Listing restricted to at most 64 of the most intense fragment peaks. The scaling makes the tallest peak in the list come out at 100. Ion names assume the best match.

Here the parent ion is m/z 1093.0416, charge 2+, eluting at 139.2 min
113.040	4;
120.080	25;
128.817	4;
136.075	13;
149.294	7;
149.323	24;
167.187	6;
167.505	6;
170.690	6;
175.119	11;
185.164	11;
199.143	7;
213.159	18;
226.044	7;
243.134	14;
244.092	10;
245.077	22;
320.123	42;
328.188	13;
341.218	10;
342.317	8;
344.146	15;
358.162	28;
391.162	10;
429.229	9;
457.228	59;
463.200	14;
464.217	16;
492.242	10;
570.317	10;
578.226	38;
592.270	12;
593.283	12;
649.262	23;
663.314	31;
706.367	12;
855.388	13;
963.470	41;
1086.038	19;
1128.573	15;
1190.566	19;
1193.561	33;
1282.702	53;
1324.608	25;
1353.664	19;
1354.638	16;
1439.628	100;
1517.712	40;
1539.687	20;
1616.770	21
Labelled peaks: 464.22: y4, 592.27: y5, 663.31: y6, 1190.57: y11, 213.16: b2, 328.19: b3, 457.23: b4, 570.32: b5, 185.16: a2, 344.15: internal VDE, 358.16: internal DEI, 136.08: immonium Y
Likeliest peptide: IVDEIVYYVDEAIAQMADK - 90%
PTMs: none
Molecular formula: C98H153N21O33S
Theoretical neutral mass: 2184.0660 Da
Cleavages seen: 8 of 18
Protein's organism: Staphylococcus aureus
Neutral mass: 2184.069 Da
Order not shown by the fragments: I1-V2, V6-Y8, V9-I13, M16-K19

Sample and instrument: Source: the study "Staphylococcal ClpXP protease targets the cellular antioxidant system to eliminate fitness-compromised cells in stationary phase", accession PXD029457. The biological material was derived from Staphylococcus aureus. The study asks how Staphylococcus aureus maintains population fitness in stationary phase after growth with excess glucose, proposing that acetate-induced protein damage triggers ClpXP-dependent cell death by degrading antioxidant capacity. Proteomes of a clpP mutant and wild type were compared in stationary phase, with three biological replicates per group. The sample was digested using trypsin. The measurements were made on Orbitrap Fusion Lumos.